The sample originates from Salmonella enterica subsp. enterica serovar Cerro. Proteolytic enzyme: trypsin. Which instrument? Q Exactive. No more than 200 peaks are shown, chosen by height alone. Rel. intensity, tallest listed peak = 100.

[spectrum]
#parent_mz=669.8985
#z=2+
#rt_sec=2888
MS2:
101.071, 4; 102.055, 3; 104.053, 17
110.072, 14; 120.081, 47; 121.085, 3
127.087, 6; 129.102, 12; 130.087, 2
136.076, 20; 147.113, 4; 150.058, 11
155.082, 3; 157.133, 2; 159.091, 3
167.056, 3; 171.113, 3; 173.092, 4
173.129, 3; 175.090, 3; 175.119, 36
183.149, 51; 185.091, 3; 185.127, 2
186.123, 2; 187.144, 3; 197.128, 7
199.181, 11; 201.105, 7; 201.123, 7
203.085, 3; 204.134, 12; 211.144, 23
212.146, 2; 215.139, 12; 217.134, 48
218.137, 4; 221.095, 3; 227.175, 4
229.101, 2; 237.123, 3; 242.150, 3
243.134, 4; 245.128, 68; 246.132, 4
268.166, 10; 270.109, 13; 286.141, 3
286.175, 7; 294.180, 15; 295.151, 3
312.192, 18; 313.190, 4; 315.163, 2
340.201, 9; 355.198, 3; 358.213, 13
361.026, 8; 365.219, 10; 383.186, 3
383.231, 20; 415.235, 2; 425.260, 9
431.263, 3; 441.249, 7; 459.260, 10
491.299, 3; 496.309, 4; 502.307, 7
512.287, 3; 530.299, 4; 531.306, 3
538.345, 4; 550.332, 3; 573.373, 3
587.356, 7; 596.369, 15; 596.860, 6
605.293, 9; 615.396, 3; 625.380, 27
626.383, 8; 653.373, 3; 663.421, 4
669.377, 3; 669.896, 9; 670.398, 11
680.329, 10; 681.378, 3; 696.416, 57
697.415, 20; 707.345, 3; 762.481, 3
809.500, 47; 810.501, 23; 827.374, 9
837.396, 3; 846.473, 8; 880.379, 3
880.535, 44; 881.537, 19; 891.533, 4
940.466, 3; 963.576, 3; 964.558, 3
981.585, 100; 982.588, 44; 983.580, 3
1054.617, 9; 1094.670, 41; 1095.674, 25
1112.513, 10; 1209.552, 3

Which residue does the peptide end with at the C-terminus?
Arginine, written R.

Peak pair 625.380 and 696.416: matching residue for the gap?
The gap equals 71.036 and corresponds to alanine (A), which has a residue mass of 71.037.

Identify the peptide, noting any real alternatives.
FPITAIASILHR
Estimated confidence: very high, 99%

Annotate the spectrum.
981.585 y9 | 245.128 b2 | 696.416 y6 | 183.149 int. PI-CO | 217.134 a2 | 809.500 y7 | 120.081 immonium F | 982.588 y9 13C | 880.535 y8 | 1094.670 y10 | 175.119 y1 | 625.380 y5 | 1095.674 y10 13C | 810.501 y7 13C | 211.144 int. PI | 383.231 int. PITA | 697.415 y6 13C | 881.537 y8 13C | 312.192 int. PIT | 596.369 y11^2+ | 294.180 int. PIT-H2O | 110.072 immonium H | 358.213 b3 | 215.139 int. IT | 670.398 precursor^2+ 13C | 199.181 int. IL-CO | 268.166 int. ITA-H2O | 459.260 b4 | 425.260 y3 | 669.896 precursor^2+ | 340.201 b3-H2O | 626.383 y5 13C | 197.128 int. IT-H2O | 587.356 y11-H2O^2+ | 286.175 int. ITA | 441.249 b4-H2O | 201.123 int. SI | 218.137 a2 13C | 246.132 b2 13C | 227.175 int. IL | 530.299 b5 | 173.092 int. TA | 538.345 y4 | 512.287 b5-H2O | 155.082 int. TA-H2O | 173.129 int. SI-CO | 121.085 immonium F 13C | 963.576 y9-H2O | 491.299 y9^2+ | 964.558 y9-NH3 | 431.263 a4 | 187.144 int. IT-CO | 295.151 y2-NH3 | 185.127 int. AI | 212.146 int. PI 13C | 157.133 int. AI-CO

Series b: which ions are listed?
b2, b3, b4 and b5.

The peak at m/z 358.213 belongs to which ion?
m/z 358.213 is labelled b3, which refers to the first 3 residues (FPI), charge 1+.

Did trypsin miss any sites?
None were missed.